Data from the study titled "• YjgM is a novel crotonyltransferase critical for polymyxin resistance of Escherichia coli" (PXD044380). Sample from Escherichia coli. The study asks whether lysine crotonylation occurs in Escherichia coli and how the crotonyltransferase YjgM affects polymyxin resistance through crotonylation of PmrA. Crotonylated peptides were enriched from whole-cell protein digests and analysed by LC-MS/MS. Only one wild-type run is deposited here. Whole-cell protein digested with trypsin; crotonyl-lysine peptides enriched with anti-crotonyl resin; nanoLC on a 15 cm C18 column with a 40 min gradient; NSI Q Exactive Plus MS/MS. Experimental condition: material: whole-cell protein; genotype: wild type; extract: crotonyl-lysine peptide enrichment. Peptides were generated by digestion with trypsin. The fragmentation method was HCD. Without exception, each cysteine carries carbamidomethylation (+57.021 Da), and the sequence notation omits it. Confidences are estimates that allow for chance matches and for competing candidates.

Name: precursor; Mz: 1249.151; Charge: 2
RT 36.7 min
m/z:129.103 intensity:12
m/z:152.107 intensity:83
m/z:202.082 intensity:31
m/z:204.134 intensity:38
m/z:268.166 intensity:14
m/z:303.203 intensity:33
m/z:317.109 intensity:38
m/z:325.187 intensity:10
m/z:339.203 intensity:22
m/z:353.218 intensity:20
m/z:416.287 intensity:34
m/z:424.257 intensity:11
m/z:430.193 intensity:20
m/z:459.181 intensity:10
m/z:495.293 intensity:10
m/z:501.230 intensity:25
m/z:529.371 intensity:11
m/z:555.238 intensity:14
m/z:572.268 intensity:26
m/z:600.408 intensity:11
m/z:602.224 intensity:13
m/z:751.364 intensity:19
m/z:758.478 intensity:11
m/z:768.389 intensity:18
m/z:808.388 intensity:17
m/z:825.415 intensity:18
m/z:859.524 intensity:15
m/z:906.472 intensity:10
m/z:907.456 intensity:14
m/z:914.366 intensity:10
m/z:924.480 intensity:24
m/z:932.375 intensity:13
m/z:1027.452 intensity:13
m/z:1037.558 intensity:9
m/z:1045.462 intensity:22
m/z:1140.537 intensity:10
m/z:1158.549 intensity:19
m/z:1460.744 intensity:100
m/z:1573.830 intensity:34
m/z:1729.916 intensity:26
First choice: NSDIAAK[Crotonyl]GVLPTCQDTGTAIIVGK 99%
Formula: C107H181N29O37S
Calculated monoisotopic mass: 2496.2894 Da
Matched intensity: 79%
Bonds covered: 16 of 23
Protein match: Fumarate hydratase class I, aerobic (fumA, Q8X4P8)
Residues: 93-116
Residues the ladder does not order: N1-S2, P11-D15, G17-T18, G23-K24
Ion assignments:
m/z:129.103 intensity:12 id:y1-H2O
m/z:152.107 intensity:83 id:?
m/z:202.082 intensity:31 id:b2
m/z:204.134 intensity:38 id:y2
m/z:268.166 intensity:14 id:internal-AK[Crotonyl]
m/z:303.203 intensity:33 id:y3
m/z:317.109 intensity:38 id:b3
m/z:325.187 intensity:10 id:internal-AK[Crotonyl]G
m/z:339.203 intensity:22 id:internal-AAK[Crotonyl]
m/z:353.218 intensity:20 id:internal-K[Crotonyl]GV
m/z:416.287 intensity:34 id:y4
m/z:424.257 intensity:11 id:internal-AK[Crotonyl]GV
m/z:430.193 intensity:20 id:b4
m/z:459.181 intensity:10 id:?
m/z:495.293 intensity:10 id:?
m/z:501.230 intensity:25 id:b5
m/z:529.371 intensity:11 id:y5
m/z:555.238 intensity:14 id:b6-NH3
m/z:572.268 intensity:26 id:b6
m/z:600.408 intensity:11 id:y6
m/z:602.224 intensity:13 id:internal-PTCQD
m/z:751.364 intensity:19 id:b7-NH3
m/z:758.478 intensity:11 id:y8
m/z:768.389 intensity:18 id:b7
m/z:808.388 intensity:17 id:b8-NH3
m/z:825.415 intensity:18 id:b8
m/z:859.524 intensity:15 id:y9
m/z:906.472 intensity:10 id:b9-H2O
m/z:907.456 intensity:14 id:b9-NH3
m/z:914.366 intensity:10 id:?
m/z:924.480 intensity:24 id:b9
m/z:932.375 intensity:13 id:?
m/z:1027.452 intensity:13 id:?
m/z:1037.558 intensity:9 id:b10
m/z:1045.462 intensity:22 id:?
m/z:1140.537 intensity:10 id:?
m/z:1158.549 intensity:19 id:?
m/z:1460.744 intensity:100 id:y14
m/z:1573.830 intensity:34 id:y15
m/z:1729.916 intensity:26 id:y17